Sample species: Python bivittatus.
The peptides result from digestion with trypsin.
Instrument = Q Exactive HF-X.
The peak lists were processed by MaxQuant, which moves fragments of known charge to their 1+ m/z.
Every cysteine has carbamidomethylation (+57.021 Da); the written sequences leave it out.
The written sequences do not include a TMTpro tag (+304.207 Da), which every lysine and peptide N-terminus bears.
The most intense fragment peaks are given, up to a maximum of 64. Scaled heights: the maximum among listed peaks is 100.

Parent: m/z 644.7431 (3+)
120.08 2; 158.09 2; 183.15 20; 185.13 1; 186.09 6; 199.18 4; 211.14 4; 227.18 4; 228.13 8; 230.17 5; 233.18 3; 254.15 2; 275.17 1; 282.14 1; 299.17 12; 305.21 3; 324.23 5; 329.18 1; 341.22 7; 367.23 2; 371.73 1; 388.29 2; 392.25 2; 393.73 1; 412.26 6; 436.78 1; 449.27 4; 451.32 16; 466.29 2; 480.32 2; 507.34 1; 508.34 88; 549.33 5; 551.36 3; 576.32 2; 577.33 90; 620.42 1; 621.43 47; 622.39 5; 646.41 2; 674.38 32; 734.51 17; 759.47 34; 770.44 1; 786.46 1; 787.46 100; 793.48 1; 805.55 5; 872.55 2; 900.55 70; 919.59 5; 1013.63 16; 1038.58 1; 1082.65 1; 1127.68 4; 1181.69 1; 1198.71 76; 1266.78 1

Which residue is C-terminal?
That is lysine (K).

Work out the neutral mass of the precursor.
The neutral mass is 1931.207 Da, from (m/z − 1.00728) × 3.

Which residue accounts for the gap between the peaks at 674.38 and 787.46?
The residue matching the gap of 113.08 is leucine or isoleucine (L/I), residue mass 113.08.

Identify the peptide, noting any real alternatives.
SGQPILLNALIGK
Est. probability: 99%

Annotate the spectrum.
158.09: int. GQ-CO; 183.15: int. PI-CO; 185.13: int. AL; 186.09: int. GQ; 199.18: int. IL-CO; 211.14: int. PI; 227.18: int. IL; 228.13: int. LN; 299.17: int. LNA; 305.21: tag ion; 324.23: int. PIL; 341.22: int. LLN; 392.25: b1; 412.26: int. LLNA; 449.27: b2; 451.32: y1; 508.34: y2; 549.33: a3; 551.36: int. PILLN; 577.33: b3; 621.43: y3; 622.39: int. PILLNA; 674.38: b4; 734.51: y4; 759.47: a5; 770.44: b5-NH3; 787.46: b5; 805.55: y5; 872.55: a6; 900.55: b6; 919.59: y6; 1013.63: b7; 1127.68: b8; 1181.69: b9-NH3; 1198.71: b9